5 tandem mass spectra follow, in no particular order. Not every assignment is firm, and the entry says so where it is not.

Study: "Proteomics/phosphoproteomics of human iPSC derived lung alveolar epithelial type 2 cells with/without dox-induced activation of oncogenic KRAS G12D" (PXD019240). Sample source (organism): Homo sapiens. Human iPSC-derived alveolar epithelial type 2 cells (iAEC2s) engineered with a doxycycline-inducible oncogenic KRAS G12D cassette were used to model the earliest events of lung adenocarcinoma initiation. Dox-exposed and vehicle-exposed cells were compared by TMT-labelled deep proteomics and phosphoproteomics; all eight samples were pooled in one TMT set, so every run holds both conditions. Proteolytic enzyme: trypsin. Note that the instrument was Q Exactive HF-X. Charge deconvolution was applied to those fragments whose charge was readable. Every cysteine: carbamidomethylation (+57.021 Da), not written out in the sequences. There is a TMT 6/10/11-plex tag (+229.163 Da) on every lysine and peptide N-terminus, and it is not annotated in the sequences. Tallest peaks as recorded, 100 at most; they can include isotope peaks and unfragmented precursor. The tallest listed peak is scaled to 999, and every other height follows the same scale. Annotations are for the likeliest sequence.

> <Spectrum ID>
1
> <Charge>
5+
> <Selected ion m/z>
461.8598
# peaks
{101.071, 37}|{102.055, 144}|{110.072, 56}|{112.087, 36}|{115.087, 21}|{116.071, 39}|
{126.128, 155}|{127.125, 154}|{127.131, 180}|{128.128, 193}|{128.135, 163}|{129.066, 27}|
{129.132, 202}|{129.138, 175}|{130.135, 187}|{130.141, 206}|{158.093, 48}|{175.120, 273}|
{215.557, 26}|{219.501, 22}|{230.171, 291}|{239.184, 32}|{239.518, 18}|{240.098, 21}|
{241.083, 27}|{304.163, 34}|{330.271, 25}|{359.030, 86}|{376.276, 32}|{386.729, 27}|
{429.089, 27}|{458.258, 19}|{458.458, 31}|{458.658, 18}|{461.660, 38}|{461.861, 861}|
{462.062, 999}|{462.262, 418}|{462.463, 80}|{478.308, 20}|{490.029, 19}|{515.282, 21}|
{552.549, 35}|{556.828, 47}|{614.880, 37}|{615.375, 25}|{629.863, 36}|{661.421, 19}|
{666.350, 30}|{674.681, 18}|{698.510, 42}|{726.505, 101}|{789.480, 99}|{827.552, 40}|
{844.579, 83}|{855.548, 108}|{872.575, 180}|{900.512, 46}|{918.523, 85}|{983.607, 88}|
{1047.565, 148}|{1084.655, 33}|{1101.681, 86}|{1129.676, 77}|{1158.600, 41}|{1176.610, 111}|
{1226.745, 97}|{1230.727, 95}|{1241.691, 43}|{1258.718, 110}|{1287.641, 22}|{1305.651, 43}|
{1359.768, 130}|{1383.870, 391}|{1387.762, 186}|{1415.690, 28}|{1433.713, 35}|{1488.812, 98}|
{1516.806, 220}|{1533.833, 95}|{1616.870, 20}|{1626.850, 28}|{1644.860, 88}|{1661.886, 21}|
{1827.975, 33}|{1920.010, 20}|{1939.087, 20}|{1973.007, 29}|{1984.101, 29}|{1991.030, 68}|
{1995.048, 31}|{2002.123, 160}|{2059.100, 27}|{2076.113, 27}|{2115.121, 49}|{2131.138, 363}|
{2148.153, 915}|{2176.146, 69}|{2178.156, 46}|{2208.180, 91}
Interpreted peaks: no ion series assigned
Likeliest peptide: no confident match

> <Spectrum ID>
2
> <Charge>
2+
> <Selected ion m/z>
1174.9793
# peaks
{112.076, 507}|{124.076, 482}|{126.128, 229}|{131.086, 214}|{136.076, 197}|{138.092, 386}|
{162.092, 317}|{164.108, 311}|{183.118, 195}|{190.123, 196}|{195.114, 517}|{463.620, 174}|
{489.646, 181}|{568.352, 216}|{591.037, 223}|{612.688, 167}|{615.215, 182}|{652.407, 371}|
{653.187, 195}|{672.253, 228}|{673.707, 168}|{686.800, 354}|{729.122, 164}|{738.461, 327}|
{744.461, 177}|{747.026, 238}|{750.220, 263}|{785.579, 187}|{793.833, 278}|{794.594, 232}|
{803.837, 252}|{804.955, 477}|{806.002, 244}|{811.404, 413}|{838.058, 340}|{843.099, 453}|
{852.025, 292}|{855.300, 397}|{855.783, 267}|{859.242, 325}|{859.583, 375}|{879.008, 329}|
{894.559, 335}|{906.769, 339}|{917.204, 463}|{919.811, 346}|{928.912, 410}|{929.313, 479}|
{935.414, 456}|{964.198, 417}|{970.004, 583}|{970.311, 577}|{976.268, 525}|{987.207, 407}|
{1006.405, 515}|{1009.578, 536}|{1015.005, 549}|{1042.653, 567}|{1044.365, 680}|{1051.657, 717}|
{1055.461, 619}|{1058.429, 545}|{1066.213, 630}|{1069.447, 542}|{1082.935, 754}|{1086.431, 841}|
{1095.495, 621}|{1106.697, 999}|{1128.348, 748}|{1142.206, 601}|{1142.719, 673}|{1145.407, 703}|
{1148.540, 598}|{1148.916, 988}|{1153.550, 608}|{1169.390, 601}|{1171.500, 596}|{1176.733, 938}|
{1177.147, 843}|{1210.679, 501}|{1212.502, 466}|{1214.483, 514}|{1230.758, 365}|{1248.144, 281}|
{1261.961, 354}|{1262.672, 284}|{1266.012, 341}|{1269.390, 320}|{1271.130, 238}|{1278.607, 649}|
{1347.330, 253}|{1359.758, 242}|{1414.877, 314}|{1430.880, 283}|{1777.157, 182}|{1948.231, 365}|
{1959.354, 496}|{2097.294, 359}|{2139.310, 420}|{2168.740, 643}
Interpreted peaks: no ion series assigned
Likeliest peptide: unidentified

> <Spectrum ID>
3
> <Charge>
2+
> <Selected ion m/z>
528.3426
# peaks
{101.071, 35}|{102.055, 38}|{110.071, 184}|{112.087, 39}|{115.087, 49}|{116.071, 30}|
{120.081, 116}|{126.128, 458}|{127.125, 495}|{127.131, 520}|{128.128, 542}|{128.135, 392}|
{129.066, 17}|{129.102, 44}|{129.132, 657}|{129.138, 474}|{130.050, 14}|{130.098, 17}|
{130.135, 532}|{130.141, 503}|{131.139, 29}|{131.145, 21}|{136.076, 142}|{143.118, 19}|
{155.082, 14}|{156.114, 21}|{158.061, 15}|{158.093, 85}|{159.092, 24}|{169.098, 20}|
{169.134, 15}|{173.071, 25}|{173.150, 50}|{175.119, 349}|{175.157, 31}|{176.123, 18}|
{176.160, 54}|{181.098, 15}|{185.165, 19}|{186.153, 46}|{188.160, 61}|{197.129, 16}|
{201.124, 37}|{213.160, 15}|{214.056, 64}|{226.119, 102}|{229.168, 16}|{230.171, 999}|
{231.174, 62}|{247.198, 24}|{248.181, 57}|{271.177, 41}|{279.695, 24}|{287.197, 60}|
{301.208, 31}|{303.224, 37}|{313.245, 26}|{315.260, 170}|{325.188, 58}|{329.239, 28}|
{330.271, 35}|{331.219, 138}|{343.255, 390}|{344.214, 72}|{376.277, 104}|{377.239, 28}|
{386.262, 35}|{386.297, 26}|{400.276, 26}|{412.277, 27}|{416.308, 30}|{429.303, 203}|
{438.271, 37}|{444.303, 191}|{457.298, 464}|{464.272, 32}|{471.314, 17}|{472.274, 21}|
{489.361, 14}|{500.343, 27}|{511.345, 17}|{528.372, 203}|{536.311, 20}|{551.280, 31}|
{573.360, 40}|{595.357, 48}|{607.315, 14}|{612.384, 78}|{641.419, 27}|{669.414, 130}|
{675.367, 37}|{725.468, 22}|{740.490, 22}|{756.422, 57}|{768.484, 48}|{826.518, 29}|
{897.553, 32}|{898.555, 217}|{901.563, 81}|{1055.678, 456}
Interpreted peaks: {"175.12": "y1", "725.47": "y7", "331.22": "b1", "444.30": "b2", "669.41": "b5", "768.48": "b6", "158.09": "y1-NH3", "271.18": "y2-NH3", "595.36": "y6-NH3", "303.22": "a1", "416.31": "a2", "641.42": "a5", "740.49": "a6", "1055.68": "p", "112.09": "imm. R-NH3", "230.17": "intact tag", "126.13": "tag reporter", "127.13": "tag reporter", "127.13": "tag reporter", "128.13": "tag reporter", "128.14": "tag reporter", "129.13": "tag reporter", "129.14": "tag reporter", "130.14": "tag reporter", "130.14": "tag reporter", "131.14": "tag reporter", "131.15": "tag reporter", "176.12": "y1 iso1", "231.17": "intact tag iso1"}
Likeliest peptide: TLPAGVLR [moderate]

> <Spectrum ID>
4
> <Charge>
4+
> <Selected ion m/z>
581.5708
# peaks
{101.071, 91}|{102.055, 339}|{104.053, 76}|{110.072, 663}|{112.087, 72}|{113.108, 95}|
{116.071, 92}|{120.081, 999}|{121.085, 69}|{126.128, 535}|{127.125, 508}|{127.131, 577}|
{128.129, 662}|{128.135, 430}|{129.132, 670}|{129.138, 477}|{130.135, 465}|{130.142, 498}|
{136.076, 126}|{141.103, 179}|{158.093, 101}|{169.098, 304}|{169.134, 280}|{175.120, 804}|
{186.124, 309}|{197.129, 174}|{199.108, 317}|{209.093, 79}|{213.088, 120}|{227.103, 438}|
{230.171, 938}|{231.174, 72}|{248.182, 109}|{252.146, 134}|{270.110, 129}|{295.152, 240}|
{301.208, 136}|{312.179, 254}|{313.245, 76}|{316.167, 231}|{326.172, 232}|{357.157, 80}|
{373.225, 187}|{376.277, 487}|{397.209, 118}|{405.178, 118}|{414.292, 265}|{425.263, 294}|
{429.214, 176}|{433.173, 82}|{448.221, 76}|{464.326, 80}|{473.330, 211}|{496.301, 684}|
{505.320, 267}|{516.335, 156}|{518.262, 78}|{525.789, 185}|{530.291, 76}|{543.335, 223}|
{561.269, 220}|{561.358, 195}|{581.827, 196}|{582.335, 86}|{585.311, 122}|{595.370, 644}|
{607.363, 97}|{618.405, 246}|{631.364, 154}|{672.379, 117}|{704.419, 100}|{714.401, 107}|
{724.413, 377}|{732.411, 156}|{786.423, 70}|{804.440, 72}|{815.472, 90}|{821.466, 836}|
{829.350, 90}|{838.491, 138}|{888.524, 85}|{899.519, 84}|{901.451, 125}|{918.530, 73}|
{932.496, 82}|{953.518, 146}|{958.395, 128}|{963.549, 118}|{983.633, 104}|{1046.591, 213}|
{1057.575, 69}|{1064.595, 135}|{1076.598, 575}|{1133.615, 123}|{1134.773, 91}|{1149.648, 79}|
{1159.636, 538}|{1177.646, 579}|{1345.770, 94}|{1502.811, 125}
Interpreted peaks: no ion series assigned
Likeliest peptide: no peptide assigned

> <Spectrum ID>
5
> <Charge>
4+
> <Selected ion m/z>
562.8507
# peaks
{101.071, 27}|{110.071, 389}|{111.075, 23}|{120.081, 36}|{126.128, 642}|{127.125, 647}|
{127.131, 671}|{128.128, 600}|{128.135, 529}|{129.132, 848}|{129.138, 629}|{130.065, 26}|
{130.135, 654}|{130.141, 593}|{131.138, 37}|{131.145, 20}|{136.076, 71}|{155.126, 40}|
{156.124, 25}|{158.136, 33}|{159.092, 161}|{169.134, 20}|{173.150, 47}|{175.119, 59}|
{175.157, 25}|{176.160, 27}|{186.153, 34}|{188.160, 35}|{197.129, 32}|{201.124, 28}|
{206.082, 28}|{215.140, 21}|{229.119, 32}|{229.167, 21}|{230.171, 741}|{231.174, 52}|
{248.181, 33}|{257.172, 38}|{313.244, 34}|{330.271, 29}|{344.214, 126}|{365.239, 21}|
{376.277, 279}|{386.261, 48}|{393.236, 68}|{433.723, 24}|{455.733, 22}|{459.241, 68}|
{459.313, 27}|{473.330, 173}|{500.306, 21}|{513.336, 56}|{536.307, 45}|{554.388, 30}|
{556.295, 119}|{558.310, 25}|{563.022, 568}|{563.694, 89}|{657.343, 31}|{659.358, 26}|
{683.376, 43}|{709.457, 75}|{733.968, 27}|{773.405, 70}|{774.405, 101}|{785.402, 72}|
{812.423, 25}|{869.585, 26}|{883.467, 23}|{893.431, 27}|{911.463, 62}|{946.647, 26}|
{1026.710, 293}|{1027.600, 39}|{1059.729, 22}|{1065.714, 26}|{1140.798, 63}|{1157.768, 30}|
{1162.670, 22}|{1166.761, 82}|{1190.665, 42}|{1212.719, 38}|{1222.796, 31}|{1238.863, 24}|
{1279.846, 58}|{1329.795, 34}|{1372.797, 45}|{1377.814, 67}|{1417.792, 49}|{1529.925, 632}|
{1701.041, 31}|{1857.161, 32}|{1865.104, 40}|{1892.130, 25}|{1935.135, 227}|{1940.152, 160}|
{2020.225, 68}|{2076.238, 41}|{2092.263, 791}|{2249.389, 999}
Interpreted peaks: no ion series assigned
Likeliest peptide: unidentified